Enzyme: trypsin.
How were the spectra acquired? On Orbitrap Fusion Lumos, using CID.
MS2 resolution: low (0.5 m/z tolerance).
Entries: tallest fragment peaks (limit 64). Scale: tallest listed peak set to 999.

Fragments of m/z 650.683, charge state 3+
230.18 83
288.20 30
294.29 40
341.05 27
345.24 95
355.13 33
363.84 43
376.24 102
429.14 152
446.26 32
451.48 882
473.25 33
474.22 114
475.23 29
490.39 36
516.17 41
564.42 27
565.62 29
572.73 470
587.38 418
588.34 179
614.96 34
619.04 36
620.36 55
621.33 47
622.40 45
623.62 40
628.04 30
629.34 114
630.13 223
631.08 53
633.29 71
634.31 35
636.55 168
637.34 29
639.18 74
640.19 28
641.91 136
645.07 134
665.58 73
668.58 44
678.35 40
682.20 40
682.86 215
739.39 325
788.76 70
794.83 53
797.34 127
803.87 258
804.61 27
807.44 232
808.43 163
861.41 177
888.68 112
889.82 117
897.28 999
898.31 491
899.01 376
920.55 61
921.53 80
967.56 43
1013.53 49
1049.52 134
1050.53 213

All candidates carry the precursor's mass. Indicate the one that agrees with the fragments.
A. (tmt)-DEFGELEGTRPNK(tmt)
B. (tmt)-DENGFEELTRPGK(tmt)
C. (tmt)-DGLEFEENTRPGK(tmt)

Option A.

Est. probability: 99%
Peak annotations: 294.29 is y3++, 345.24 is b1, 376.24 is y1, 446.26 is a2, 451.48 is y6++, 474.22 is b2, 475.23 is b2 iso1, 490.39 is y2, 572.73 is y8++, 587.38 is y3, 588.34 is y3 iso1, 645.07 is precursor-H2O+++, 665.58 is y10++, 678.35 is b4, 739.39 is y11++, 803.87 is y12++, 807.44 is b5, 920.55 is b6, 1049.52 is b7